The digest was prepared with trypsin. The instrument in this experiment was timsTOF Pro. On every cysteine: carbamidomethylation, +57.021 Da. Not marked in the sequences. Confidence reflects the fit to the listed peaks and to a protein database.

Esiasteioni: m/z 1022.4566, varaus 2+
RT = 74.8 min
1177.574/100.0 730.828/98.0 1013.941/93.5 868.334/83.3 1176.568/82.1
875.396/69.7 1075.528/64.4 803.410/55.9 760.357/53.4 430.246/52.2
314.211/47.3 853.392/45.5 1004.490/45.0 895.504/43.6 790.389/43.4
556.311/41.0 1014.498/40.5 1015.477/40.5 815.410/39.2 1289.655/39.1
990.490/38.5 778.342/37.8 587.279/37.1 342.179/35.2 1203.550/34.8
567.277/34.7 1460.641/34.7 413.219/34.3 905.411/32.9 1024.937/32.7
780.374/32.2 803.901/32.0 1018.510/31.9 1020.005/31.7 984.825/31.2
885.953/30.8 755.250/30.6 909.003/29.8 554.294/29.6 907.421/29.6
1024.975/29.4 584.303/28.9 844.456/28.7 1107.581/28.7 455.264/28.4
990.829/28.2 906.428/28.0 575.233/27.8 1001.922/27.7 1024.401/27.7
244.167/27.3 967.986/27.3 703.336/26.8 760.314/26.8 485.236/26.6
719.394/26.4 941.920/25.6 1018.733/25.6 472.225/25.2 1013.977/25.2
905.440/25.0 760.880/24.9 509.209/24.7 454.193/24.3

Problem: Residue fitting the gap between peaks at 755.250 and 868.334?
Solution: Subtraction gives 113.084, which matches the residue mass of leucine or isoleucine (L/I) (113.084).

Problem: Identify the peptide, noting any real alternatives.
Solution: FM(ox)CGNEITGLDCSLWPK [99%]

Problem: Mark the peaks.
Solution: y_2+ 244.167 | y_3+ 430.246 | y_6+ 790.389 | y_7+ 905.411 | y_8+ 1018.510 | y_9+ 1075.528 | y_10+ 1176.568 | y_11+ 1289.655 | y_15++ 875.396 | b_6+ 755.250 | b_7+ 868.334 | y_3-NH3+ 413.219 | precursor-NH3++ 1013.941 | y_10+ isotope 1177.574

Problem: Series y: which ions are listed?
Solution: y2, y3, y6, y7, y8, y9, y10, y11 and y15.

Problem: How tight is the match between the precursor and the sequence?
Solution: The calculated m/z comes out at 1022.4523, for an error of +4.2 ppm.

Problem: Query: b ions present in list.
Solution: b6 and b7.

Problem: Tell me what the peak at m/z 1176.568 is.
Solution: You are looking at y_10+ at m/z 1176.568, which corresponds to the last 10 residues (TGLDCSLWPK), charge 1+.